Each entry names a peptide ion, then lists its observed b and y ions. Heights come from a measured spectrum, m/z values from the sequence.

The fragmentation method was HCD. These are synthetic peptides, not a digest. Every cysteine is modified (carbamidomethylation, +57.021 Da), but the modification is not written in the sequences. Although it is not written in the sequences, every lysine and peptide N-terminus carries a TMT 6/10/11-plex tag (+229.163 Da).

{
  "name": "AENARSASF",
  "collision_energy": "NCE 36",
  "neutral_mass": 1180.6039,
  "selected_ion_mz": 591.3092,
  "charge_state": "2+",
  "msms": {"166.086": [63, "y1"], "253.118": [100, "y2"], "301.207": [48, "b1"], "386.219": [95, "b5^2"], "429.735": [30, "b6^2"], "430.250": [76, "b2"], "465.254": [28, "b7^2"], "508.770": [82, "b8^2"], "544.293": [96, "b3"], "567.289": [20, "y5"], "615.330": [91, "b4"], "638.326": [24, "y6"], "752.369": [71, "y7"], "771.431": [3, "b5"], "881.411": [71, "y8"], "929.500": [4, "b7"]}
}

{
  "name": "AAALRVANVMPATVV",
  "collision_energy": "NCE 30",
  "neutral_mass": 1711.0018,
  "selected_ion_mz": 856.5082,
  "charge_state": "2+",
  "msms": {"217.155": [6, "y2"], "301.207": [8, "b1"], "318.202": [3, "y3"], "372.244": [4, "b2"], "441.790": [1, "b7^2"], "443.282": [2, "b3"], "486.292": [27, "y5"], "498.811": [5, "b8^2"], "548.345": [16, "b9^2"], "556.366": [2, "b4"], "613.866": [60, "b10^2"], "617.333": [6, "y6"], "662.392": [15, "b11^2"], "697.911": [46, "b12^2"], "712.467": [2, "b5"], "748.434": [100, "b13^2"], "797.969": [48, "b14^2"], "811.535": [1, "b6"], "882.572": [3, "b7"], "996.615": [2, "b8"], "1095.684": [7, "b9"], "1156.651": [1, "y11"], "1226.724": [33, "b10"], "1340.772": [1, "y13"], "1394.814": [5, "b12"], "1411.809": [3, "y14"], "1495.862": [3, "b13"]}
}

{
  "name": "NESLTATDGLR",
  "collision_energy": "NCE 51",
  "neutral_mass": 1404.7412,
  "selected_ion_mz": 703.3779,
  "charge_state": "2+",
  "msms": {"175.119": [100, "y1"], "288.203": [5, "y2"], "344.213": [39, "b1"], "345.224": [75, "y3"], "460.251": [3, "y4"], "473.256": [48, "b2"], "560.288": [56, "b3"], "561.299": [7, "y5"], "673.372": [18, "b4"], "774.419": [7, "b5"]}
}

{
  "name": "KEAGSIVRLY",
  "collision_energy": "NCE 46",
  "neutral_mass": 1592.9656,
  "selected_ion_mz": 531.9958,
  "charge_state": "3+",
  "msms": {"182.081": [9, "y1"], "294.218": [8, "b1^2"], "295.165": [5, "y2"], "358.739": [16, "b2^2"], "394.258": [7, "b3^2"], "422.768": [28, "b4^2"], "466.284": [100, "b5^2"], "522.826": [39, "b6^2"], "550.335": [8, "y4"], "572.361": [17, "b7^2"], "663.419": [7, "y5"], "716.471": [3, "b2"], "750.451": [6, "y6"], "787.508": [3, "b3"], "807.472": [14, "y7"], "878.509": [22, "y8"], "931.561": [19, "b5"], "1007.552": [17, "y9"], "1044.645": [4, "b6"]}
}

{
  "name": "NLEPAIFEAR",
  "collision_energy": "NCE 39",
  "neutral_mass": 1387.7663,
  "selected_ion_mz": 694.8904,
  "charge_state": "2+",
  "msms": {"175.119": [56, "y1"], "246.156": [100, "y2"], "344.213": [55, "b1"], "375.199": [4, "y3"], "457.297": [22, "b2"], "522.267": [4, "y4"], "586.340": [42, "b3"], "635.351": [2, "y5"], "683.393": [4, "b4"], "706.388": [2, "y6"], "754.430": [24, "b5"], "803.441": [35, "y7"], "867.514": [14, "b6"], "932.484": [5, "y8"], "1014.582": [4, "b7"], "1045.568": [6, "y9"], "1143.625": [4, "b8"], "1214.662": [3, "b9"]}
}

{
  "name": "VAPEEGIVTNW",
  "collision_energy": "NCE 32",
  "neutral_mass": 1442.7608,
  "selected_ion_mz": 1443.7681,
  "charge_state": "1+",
  "msms": {"319.140": [3, "y2"], "329.239": [48, "b1"], "400.276": [89, "b2"], "420.188": [2, "y3"], "497.328": [3, "b3"], "519.256": [1, "y4"], "626.371": [31, "b4"], "755.414": [48, "b5"], "812.435": [77, "b6"], "925.519": [100, "b7"], "1024.588": [68, "b8"], "1044.500": [15, "y9"], "1115.537": [6, "y10"], "1125.635": [23, "b9"], "1239.678": [25, "b10"]}
}